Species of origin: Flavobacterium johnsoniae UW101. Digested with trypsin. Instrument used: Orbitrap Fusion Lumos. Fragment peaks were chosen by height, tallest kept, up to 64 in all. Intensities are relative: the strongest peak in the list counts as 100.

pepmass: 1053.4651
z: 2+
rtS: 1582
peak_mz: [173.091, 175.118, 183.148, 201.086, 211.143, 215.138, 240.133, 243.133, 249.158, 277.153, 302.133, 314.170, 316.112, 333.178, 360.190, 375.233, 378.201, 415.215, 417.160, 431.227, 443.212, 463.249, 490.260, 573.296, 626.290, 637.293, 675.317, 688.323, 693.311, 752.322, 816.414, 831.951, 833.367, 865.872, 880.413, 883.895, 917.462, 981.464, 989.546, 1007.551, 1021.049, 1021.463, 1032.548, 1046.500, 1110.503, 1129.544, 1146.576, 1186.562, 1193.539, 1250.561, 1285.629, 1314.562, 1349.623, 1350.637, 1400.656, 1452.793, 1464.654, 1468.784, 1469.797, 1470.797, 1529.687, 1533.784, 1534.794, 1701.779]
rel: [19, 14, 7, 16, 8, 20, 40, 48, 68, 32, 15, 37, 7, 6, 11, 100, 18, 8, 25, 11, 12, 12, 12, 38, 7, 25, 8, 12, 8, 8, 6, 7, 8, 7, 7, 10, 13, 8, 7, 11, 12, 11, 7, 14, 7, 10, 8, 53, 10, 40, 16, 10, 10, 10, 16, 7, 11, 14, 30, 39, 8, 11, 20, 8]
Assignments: y1 +R = 175.118, y3 +TV = 375.233, y4 +D = 490.260, y5 +M(ox) = 637.293, y6 +D = 752.322, y7 +K = 880.413, y8 +T = 981.464, y9 +E = 1110.503, y11 +GM(ox) = 1314.562, b2 +YI = 277.153, b3 +T = 378.201, b6 +AED = 693.311, y5-CH4SO = 573.296, y6-CH4SO = 688.323, y7-CH4SO = 816.414, y8-CH4SO = 917.462, y9-CH4SO = 1046.500, y10-CH4SO = 1193.539, y11-CH4SO = 1250.561, y12-CH4SO = 1349.623, y13-CH4SO = 1464.654, b3-H2O = 360.190, b4-H2O = 431.227, a2 = 249.158, parent-CH4SO^2 = 1021.463, int(TAE) = 302.133, int(AED) = 316.112, int(ITAE) = 415.215, int(TAED) = 417.160, y12-CH4SO 13C = 1350.637
Match: YITAEDVGM(ox)ETKDM(ox)DTVR (0.99)
Modifications: oxidation on M9 and oxidation on M14; Formula: C86H140N22O35S2; Calculated monoisotopic mass: 2104.9293 Da; Mass error: -6.5 ppm; Backbone bonds with an ion: 12 of 17; Protein: Leucine dehydrogenase (Fjoh_2201, A5FHT8); Residues: 149-166; Observed mass: 2104.916 Da; Order taken from the database: Y1-I2, A4-D6, G8-M9, T16-V17
Likely interfering peptide: LEAEKPIIDEM(ox)NKLGTSAK/2 at m/z 1052.05, with b2 = 243.133, b3 = 314.170, b4 = 443.212, y5 = 463.249, b11 = 1285.629